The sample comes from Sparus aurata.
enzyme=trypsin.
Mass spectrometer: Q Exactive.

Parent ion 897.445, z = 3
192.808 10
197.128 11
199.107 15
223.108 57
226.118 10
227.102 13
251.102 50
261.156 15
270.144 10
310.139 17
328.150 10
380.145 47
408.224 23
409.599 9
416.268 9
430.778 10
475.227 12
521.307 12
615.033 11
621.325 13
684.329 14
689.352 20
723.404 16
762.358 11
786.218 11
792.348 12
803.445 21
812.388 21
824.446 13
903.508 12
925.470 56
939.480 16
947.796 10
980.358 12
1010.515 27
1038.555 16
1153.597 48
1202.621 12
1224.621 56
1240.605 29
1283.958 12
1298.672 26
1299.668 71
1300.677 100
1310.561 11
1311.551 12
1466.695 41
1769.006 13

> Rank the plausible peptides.
1. SEDRPVGALIDAPETEADTTTLFNK | high

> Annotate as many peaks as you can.
261.156 y2
408.224 y3
521.307 y4
723.404 y6
824.446 y7
939.480 y8
1010.515 y9
1240.605 y11
1466.695 y13
684.329 b6
812.388 b8
925.470 b9
1038.555 b10
1153.597 b11
1224.621 b12
310.139 internal-PET-H2O
328.150 internal-PET